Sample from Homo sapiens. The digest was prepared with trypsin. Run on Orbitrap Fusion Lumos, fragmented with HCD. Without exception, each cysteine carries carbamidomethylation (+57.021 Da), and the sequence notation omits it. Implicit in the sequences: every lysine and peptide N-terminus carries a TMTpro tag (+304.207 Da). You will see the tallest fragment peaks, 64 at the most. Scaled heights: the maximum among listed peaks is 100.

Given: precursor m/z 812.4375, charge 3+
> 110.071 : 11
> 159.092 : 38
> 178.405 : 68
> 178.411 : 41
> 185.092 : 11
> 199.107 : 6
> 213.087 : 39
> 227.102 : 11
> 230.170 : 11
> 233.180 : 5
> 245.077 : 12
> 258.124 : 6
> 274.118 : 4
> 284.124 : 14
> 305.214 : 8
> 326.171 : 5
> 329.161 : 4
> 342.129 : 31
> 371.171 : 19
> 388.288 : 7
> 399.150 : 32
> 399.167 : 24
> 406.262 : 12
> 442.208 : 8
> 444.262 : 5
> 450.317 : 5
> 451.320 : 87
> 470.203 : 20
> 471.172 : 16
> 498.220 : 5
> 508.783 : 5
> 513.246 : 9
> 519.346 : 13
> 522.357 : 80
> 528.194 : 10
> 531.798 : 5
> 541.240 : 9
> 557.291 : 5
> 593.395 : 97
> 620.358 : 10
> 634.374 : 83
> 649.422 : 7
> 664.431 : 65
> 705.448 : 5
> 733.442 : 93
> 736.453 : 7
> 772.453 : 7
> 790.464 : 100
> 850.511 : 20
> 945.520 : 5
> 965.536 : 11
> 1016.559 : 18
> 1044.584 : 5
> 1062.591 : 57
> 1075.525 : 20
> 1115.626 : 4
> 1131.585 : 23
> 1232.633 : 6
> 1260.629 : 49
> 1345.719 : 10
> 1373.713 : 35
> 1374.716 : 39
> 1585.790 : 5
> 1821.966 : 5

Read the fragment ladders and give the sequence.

Since the precursor at m/z 812.4375 has charge 3+, its neutral mass is 2434.291 Da.

y ions read from the C-terminal end; the starting point is water plus a proton (19.018):
y1 451.320: +432.302 = K(+304.21)
y2 522.357: +71.037 = A
y3 593.395: +71.038 = A
y4 664.431: +71.036 = A
y5 850.511: +186.080 = W
y6 965.536: +115.025 = D
y7 1062.591: +97.055 = P
Whole peptide (MH+) minus the last y ion: 1372.71 = an unresolved gap

b series | from N-terminus | start H+ (1.007):
b1 406.262: +405.255 = T with the terminal +304.21
b2 519.346: +113.084 = L/I
b3 634.374: +115.028 = D
b4 733.442: +99.068 = V
b5 790.464: +57.022 = G
b7 1016.559: +226.095 = a gap consistent with E + P
b8 1131.585: +115.026 = D
b9 1260.629: +129.044 = E
b10 1373.713: +113.084 = L/I
b12 1585.790: +212.077 = a gap consistent with D + P

Combined: TLDVG[226.095 Da]DELPDWAAAK. These steps give only the mass of each gap. L stands for leucine or isoleucine, which have the same mass.

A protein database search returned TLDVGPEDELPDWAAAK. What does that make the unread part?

226.095 Da is PE, whose residues add up to 226.095.
The whole peptide comes to 2434.288 Da, against 2434.291 measured.

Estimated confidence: 99%
Fragment assignments: [(159.092, "imm(W)"), (185.092, "internal PD-CO"), (199.107, "internal PE-CO"), (213.087, "internal PD"), (227.102, "internal PE"), (245.077, "internal ED"), (258.124, "internal WA"), (284.124, "internal GPE"), (305.214, "whole tag"), (326.171, "internal LPD"), (329.161, "internal WAA"), (342.129, "internal PED"), (399.150, "internal GPED"), (399.167, "internal PDW"), (406.262, "b1"), (451.320, "y1"), (470.203, "internal PDWA"), (471.172, "internal PEDE"), (519.346, "b2"), (522.357, "y2"), (531.798, "y7 2+"), (541.240, "internal PDWAA"), (593.395, "y3"), (634.374, "b3"), (664.431, "y4"), (705.448, "a4"), (733.442, "b4"), (772.453, "b5-H2O"), (790.464, "b5"), (850.511, "y5"), (965.536, "y6"), (1016.559, "b7"), (1044.584, "y7-H2O"), (1062.591, "y7"), (1131.585, "b8"), (1232.633, "a9"), (1260.629, "b9"), (1345.719, "a10"), (1373.713, "b10"), (1374.716, "b10 M+1"), (1585.790, "b12")]